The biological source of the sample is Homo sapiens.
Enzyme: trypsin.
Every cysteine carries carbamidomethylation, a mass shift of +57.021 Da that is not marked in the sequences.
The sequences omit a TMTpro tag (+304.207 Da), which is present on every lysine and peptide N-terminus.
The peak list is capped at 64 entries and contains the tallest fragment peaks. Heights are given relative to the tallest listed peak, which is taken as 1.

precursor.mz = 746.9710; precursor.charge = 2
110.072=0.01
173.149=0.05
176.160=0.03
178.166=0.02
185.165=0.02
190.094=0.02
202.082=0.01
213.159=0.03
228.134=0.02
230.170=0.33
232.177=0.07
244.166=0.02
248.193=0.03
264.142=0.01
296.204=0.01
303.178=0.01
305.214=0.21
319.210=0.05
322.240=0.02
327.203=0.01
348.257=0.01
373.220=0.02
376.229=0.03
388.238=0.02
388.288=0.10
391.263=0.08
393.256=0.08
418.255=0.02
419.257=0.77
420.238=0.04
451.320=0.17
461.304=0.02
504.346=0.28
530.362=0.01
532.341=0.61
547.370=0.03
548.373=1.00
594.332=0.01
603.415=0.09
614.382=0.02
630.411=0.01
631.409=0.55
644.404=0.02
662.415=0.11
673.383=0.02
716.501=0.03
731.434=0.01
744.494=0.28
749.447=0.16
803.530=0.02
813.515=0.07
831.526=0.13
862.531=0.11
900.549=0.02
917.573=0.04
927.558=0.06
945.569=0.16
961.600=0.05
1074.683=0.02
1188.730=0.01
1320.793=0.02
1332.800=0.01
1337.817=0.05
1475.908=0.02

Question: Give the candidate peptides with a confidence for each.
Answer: NIVLSNPK
Confidence: 0.99

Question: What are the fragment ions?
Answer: 451.320 is y(1); 548.373 is y(2); 662.415 is y(3); 749.447 is y(4); 862.531 is y(5); 961.600 is y(6); 1074.683 is y(7); 419.257 is b(1); 532.341 is b(2); 631.409 is b(3); 744.494 is b(4); 831.526 is b(5); 945.569 is b(6); 530.362 is y(2)-H2O; 644.404 is y(3)-H2O; 731.434 is y(4)-H2O; 614.382 is b(3)-NH3; 813.515 is b(5)-H2O; 927.558 is b(6)-H2O; 391.263 is a(1); 504.346 is a(2); 603.415 is a(3); 716.501 is a(4); 803.530 is a(5); 917.573 is a(6); 185.165 is int. IV-CO; 202.082 is int. SN; 213.159 is int. IV; 305.214 is tag ion

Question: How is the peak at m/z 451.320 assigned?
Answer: What appears at m/z 451.320 is y(1), namely the last residue (K), charge 1+.